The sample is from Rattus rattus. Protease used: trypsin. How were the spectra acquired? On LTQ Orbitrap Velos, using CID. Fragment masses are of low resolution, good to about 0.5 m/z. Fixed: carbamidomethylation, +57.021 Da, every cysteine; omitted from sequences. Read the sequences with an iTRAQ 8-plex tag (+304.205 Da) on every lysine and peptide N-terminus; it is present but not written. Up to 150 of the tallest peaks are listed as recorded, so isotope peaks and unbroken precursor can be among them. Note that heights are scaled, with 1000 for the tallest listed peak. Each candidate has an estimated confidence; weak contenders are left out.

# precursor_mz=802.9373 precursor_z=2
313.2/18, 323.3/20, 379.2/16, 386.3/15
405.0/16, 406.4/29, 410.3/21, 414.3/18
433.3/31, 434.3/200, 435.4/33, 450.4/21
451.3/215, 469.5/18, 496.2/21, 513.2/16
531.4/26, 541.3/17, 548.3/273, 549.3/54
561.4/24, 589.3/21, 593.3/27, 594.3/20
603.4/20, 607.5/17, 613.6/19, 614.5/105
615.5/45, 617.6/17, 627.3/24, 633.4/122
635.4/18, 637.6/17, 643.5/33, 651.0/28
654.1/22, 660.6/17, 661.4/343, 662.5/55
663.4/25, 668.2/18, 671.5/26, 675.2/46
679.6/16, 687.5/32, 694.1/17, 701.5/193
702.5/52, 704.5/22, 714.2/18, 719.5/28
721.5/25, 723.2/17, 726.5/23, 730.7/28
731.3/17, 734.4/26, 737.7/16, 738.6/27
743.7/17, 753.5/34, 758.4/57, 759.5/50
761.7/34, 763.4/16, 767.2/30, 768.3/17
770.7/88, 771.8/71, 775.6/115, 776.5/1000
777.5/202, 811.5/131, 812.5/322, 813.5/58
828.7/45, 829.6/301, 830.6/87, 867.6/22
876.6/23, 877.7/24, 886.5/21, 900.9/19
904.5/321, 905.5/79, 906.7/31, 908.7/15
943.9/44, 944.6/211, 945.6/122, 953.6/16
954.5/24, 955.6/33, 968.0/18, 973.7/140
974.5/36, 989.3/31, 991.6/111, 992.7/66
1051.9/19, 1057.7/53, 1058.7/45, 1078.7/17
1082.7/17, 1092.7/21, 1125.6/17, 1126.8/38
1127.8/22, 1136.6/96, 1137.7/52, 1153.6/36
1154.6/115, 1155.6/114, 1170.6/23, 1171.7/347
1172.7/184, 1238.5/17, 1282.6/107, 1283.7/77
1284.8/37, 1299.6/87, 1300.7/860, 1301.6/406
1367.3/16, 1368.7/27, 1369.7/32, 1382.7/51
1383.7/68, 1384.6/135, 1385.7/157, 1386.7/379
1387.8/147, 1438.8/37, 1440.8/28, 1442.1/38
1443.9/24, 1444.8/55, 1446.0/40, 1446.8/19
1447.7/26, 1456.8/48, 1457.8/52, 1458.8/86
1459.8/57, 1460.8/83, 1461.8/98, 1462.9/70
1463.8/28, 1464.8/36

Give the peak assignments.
{"451.3": "y(1)", "614.5": "y(2)", "701.5": "y(3)", "829.6": "y(4)", "944.6": "y(5)", "1057.7": "y(6)", "1171.7": "y(7)", "434.3": "b(1)", "548.3": "b(2)", "661.4": "b(3)", "776.5": "b(4)", "904.5": "b(5)", "991.6": "b(6)", "1154.6": "b(7)", "433.3": "y(1)-H2O", "811.5": "y(4)-H2O", "812.5": "y(4)-NH3", "1153.6": "y(7)-H2O", "531.4": "b(2)-NH3", "643.5": "b(3)-H2O", "758.4": "b(4)-H2O", "886.5": "b(5)-H2O", "1136.6": "b(7)-H2O", "633.4": "a(3)", "435.4": "b(1) isotope", "549.3": "b(2) isotope", "615.5": "y(2) isotope", "662.5": "b(3) isotope", "702.5": "y(3) isotope", "777.5": "b(4) isotope", "813.5": "y(4)-NH3 isotope", "830.6": "y(4) isotope", "905.5": "b(5) isotope", "945.6": "y(5) isotope", "992.7": "b(6) isotope", "1058.7": "y(6) isotope", "1172.7": "y(7) isotope"}

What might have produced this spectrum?
ENIDQSYK
P(correct): 99%

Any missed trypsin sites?
Zero.

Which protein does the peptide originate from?
Dehydrogenase/reductase 7 (Dhrs7, D4A0T8, Rattus norvegicus), residues 256 to 263.

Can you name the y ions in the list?
y1, y2, y3, y4, y5, y6 and y7.

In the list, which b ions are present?
b1, b2, b3, b4, b5, b6 and b7.